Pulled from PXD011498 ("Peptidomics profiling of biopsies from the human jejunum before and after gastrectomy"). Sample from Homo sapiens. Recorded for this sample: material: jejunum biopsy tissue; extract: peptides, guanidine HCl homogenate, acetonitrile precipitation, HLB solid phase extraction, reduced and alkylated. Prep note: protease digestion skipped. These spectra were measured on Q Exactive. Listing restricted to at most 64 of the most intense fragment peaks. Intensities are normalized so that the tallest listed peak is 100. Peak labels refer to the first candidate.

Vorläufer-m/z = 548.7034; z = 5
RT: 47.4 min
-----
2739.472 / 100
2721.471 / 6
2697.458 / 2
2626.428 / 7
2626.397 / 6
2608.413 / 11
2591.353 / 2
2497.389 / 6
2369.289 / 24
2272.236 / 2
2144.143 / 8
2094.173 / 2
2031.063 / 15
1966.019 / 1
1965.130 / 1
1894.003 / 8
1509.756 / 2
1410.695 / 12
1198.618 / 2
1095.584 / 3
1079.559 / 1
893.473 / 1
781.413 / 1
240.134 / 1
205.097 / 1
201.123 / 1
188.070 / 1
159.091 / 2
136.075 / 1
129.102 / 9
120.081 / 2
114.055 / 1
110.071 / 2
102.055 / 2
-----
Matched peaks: 102.055 [immonium E]; 110.071 [immonium H]; 114.055 [b1]; 136.075 [immonium Y]; 159.091 [immonium W]; 1894.003 [y15]; 2031.063 [y16]; 2144.143 [y17]; 2272.236 [y18]; 2369.289 [y19]; 2497.389 [y20]; 2591.353 [b21-NH3]; 2626.428 [y21]; 2739.472 [precursor]
Likeliest peptide: [Acetyl]-AEKPKLHYSNIRGRMESIRWLL (very likely, 90%)
PTMs: acetylation on the N-terminus
Molecular formula: C123H199N37O32S
Theoretical neutral mass: 2738.4803 Da
Intensity explained: 73%
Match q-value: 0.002
Protein: Glutathione S-transferase A2 (GSTA2, P09210)
Taxon: Homo sapiens